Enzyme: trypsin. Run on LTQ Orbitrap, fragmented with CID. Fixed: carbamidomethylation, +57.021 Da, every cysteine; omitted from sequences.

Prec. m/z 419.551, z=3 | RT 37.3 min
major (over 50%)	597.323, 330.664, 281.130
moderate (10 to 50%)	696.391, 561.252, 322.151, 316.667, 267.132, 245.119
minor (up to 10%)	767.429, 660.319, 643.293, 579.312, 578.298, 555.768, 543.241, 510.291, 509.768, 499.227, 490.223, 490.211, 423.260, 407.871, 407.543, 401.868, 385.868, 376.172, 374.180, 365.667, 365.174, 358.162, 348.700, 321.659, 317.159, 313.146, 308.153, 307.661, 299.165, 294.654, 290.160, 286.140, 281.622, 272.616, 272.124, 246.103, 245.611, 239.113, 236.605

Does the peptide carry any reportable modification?
No, none to report.

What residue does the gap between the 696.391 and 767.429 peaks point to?
Taking the difference yields 71.038, in agreement with alanine (A), residue mass 71.037.

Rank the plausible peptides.
1) THHNAVSSYIK [firm, 99%]

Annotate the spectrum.
- 236.605: b4-H2O(2+)
- 239.113: b2
- 245.611: b4(2+)
- 272.124: b5-H2O(2+)
- 272.616: b5-NH3(2+)
- 281.130: b5(2+)
- 290.160: y5-H2O(2+)
- 299.165: y5(2+)
- 321.659: b6-H2O(2+)
- 322.151: b6-NH3(2+)
- 330.664: b6(2+)
- 348.700: y6(2+)
- 358.162: b3-H2O
- 365.174: b7-H2O(2+)
- 365.667: b7-NH3(2+)
- 374.180: b7(2+)
- 376.172: b3
- 385.868: y10(3+)
- 423.260: y3
- 490.211: b4
- 490.223: b9-H2O(2+)
- 499.227: b9(2+)
- 509.768: y9(2+)
- 510.291: y4
- 543.241: b5-H2O
- 555.768: b10(2+)
- 561.252: b5
- 578.298: y10(2+)
- 579.312: y5-H2O
- 597.323: y5
- 643.293: b6-NH3
- 660.319: b6
- 696.391: y6
- 767.429: y7